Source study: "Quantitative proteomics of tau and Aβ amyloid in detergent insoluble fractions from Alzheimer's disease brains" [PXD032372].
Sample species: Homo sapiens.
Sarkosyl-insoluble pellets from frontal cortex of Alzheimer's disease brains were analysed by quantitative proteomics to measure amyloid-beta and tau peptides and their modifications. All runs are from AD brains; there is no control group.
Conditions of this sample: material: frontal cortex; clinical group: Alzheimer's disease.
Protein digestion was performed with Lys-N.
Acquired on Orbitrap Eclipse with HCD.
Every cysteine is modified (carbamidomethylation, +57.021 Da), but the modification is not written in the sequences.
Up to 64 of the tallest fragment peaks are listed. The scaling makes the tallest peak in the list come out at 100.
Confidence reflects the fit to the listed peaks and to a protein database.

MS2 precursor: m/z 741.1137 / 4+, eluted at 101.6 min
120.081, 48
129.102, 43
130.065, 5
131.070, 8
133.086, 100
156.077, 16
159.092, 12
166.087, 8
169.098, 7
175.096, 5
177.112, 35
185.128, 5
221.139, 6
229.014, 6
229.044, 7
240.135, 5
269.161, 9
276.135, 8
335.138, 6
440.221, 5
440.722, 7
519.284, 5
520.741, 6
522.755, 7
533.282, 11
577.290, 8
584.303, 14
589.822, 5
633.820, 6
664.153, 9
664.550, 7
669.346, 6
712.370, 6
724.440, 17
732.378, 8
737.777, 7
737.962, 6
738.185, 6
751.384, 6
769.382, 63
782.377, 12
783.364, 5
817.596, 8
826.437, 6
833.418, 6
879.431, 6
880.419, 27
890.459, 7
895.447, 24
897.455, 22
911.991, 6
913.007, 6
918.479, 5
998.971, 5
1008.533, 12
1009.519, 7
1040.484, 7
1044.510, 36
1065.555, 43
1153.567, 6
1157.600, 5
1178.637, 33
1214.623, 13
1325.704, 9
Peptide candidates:
* KHPDSTTLCLIAAEAGLSEEETQKWF	probable, 90%
Modifications: only the fixed ones
Calculated monoisotopic mass: 2960.4226 Da
Explained intensity: 21%
Bonds covered: 8 of 25
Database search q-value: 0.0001
Protein: Homeodomain-only protein (HOPX, Q9BPY8)
Protein positions: 26-51
Protein's organism: Homo sapiens
Measured neutral mass: 2960.426 Da
Order not fixed by the main ion series: K1-L8, A13-E14, A15-G16, L17-W25
Assigned peaks:
769.382  b14++
120.081  imm F
159.092  imm W
166.087  y1
577.290  b10++
1040.484  b9
440.722  b8++
833.418  b16++
1153.567  b10
669.346  b12++
520.741  b9++
633.820  b11++